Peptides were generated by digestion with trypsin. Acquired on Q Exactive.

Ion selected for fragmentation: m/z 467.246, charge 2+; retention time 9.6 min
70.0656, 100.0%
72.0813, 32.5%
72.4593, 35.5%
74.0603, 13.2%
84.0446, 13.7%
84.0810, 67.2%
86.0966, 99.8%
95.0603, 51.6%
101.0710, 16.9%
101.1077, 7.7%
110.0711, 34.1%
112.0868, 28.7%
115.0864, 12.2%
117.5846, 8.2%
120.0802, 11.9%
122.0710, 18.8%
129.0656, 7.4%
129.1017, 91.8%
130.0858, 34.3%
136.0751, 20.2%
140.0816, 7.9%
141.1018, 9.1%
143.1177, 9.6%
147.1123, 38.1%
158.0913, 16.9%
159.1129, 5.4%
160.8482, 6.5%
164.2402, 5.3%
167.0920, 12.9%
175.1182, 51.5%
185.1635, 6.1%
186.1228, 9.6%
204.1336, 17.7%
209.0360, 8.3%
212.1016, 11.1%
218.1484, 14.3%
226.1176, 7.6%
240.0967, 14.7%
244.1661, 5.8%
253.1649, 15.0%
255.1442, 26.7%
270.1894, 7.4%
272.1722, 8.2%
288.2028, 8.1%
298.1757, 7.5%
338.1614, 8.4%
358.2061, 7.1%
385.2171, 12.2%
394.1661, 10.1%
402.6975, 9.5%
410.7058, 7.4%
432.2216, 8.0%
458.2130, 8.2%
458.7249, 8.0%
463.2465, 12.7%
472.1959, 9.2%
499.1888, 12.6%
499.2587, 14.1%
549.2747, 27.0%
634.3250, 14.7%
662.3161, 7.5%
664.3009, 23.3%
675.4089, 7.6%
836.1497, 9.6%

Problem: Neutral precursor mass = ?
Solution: With 1.00728 as the proton mass, (m/z − 1.00728) × 2 = 932.477 Da.

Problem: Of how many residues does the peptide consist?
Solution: Residue count: 7.

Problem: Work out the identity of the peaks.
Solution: 175.1182 -> y1 +R, 272.1722 -> y2 +P, 549.2747 -> y4 +NY, 664.3009 -> y5 +D, 410.7058 -> y6++ +R, 270.1894 -> b2 +IR, 385.2171 -> b3 +D, 499.2587 -> b4 +N, 662.3161 -> b5 +Y, 158.0913 -> y1-NH3, 255.1442 -> y2-NH3, 253.1649 -> b2-NH3, 634.3250 -> a5, 70.0656 -> imm(P), 86.0966 -> imm(L/I), 112.0868 -> imm(R-NH3), 136.0751 -> imm(Y)

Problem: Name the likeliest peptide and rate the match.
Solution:
* IRDNYPR (near certain)

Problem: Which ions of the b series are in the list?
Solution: b2, b3, b4 and b5.

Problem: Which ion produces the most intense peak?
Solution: m/z 70.0656 = imm(P); the immonium ion of proline.

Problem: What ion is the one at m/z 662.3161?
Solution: The ion observed at m/z 662.3161 is b5. It represents the first 5 residues (IRDNY), charge 1+.